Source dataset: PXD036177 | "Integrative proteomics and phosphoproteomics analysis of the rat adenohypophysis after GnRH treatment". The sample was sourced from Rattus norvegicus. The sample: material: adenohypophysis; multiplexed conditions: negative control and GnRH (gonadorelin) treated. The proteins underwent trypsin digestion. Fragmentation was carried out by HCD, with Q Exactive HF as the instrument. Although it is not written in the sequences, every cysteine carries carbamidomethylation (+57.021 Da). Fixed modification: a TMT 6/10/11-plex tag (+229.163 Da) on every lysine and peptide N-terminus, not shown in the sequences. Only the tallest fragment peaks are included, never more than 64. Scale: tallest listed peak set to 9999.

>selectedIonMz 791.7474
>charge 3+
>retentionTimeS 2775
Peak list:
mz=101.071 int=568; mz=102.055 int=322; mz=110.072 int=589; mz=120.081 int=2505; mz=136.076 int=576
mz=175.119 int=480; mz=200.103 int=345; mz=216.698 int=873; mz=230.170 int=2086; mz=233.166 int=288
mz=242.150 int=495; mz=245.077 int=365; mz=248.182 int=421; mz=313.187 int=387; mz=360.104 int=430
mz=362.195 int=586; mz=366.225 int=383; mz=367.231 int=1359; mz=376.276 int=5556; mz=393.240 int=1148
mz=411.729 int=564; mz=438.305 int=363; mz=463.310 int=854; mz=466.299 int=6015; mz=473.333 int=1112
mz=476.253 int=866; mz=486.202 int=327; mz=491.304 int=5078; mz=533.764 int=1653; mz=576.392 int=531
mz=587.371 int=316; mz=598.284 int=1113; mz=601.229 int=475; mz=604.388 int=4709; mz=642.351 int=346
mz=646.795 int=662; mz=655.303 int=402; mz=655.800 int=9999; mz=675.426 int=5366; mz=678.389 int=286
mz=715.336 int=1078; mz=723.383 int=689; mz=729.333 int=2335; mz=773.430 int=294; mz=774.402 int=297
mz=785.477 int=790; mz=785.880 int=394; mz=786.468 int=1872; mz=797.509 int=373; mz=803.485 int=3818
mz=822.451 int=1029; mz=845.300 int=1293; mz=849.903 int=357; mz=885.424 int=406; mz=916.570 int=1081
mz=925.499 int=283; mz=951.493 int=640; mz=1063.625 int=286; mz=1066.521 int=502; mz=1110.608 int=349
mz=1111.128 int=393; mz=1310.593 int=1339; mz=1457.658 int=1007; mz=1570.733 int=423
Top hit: HVPCVEDEDFIQALDK (99%)
Modifications: only the fixed ones
Chemical formula: C99[13C]8H167N23[15N]2O33S
Error: +4.9 ppm
Cleavages seen: 14 of 15
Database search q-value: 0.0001
From protein: UPF2, regulator of nonsense mediated mRNA decay (Upf2, A0ABK0L3P4)
Protein positions: 1109-1124
Observed mass: 2372.220 Da
Stretches of unproven order: P3-C4
Marked peaks: immonium Q (101.071), immonium E (102.055), immonium H (110.072), immonium F (120.081), internal QA (200.103), whole tag (230.170), internal IQ (242.150), internal ED (245.077), internal IQA (313.187), internal DED (360.104), b4 2+ (362.195), b1 (367.231), y1 (376.276), y5-H2O 2+ (393.240), b5 2+ (411.729), a2 (438.305), b2 (466.299), b6 2+ (476.253), internal PCVE (486.202), y2 (491.304), b7 2+ (533.764), b8 2+ (598.284), internal PCVED (601.229), y3 (604.388), b9-H2O 2+ (646.795), b9 2+ (655.800), y4 (675.426), b4 (723.383), b10 2+ (729.333), y5-H2O (785.477), b11 2+ (785.880), y5 (803.485), b5 (822.451), b12 2+ (849.903), b13 2+ (885.424), y6 (916.570), b6 (951.493), b7 (1066.521), b9 (1310.593), b10 (1457.658), b11 (1570.733)